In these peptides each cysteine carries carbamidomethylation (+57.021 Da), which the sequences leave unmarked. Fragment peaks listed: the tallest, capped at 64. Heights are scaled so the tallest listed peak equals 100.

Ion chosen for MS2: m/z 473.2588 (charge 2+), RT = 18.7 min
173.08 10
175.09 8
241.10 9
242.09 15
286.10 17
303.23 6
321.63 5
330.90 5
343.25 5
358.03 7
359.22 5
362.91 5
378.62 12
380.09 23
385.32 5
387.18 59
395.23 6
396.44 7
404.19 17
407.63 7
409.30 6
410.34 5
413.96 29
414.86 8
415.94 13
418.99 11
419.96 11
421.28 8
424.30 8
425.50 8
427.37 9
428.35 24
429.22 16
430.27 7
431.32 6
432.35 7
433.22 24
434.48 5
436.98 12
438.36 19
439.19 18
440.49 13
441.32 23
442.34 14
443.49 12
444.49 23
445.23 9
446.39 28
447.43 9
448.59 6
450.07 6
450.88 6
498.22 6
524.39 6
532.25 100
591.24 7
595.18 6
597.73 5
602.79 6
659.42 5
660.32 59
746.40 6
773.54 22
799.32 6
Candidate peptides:
1) TALQGATQR [0.99]
Mods: none | Formula: C38H68N14O14 | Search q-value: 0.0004 | Measured neutral mass: 944.503 Da | Stretches of unproven order: T1-A2, G5-A6
Interpreted peaks: 173.08 (b(2)), 175.09 (y(1)), 286.10 (b(3)), 303.23 (y(2)), 387.18 (y(7) 2+ or y(3)-NH3), 404.19 (y(3)), 532.25 (y(5)), 660.32 (y(6)), 773.54 (y(7))

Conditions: Species in the dataset: Mus musculus and Rattus norvegicus. Experimental condition: material: brain membrane fraction; treatment: affinity purification with anti-NRX1-3; method: Orbitrap Elite, CID top10. Proteolysis was carried out with trypsin. Fragment m/z values are accurate only to about 0.5.